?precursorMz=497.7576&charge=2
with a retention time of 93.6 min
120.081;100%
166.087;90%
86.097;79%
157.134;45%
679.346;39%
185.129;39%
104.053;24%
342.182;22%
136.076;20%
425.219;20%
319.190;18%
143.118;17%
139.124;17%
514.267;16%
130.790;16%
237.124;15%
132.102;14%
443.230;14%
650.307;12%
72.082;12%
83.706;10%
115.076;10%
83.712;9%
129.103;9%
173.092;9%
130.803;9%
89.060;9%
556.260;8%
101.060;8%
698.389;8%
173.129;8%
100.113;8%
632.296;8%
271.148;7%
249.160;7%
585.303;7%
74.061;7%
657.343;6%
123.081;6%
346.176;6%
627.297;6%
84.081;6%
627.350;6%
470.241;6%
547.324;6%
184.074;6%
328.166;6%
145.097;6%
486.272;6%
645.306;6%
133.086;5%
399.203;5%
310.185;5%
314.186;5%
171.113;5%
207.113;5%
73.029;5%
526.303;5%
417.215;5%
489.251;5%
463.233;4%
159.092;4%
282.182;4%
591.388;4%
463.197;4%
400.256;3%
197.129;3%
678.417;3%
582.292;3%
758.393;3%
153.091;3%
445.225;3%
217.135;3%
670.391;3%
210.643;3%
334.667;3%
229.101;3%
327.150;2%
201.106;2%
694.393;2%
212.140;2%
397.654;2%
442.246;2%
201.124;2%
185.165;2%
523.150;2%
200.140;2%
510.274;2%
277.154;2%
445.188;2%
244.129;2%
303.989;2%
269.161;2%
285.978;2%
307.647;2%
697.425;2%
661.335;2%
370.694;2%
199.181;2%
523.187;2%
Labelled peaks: [(74.061, "imm T"), (86.097, "imm L/I"), (104.053, "imm M"), (120.081, "imm F"), (145.097, "internal TA-CO"), (157.134, "a2"), (166.087, "y1"), (173.092, "internal TA"), (185.129, "b2"), (201.106, "internal MP-CO"), (229.101, "internal MP"), (237.124, "y2"), (328.166, "internal PFT-H2O"), (342.182, "internal PPF"), (346.176, "internal PFT"), (417.215, "internal PFTA"), (443.230, "internal PPFT"), (510.274, "b5"), (514.267, "internal PPFTA"), (582.292, "y5"), (657.343, "b6"), (661.335, "y6-H2O"), (679.346, "y6"), (758.393, "b7")]
Leading candidate: ALMPPFTAF
Certainty: very high, 99%
Mods: none
Calculated monoisotopic mass: 993.4994 Da
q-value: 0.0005
Protein match: Serine/threonine-protein kinase Nek2 (NEK2, P51955)
Organism: Homo sapiens
Observed mass: 993.501 Da
Stretches of unproven order: A1-L2

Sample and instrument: Species sampled: Homo sapiens. No protease step here; the peptides were measured undigested. What were the spectra measured on? Q Exactive HF.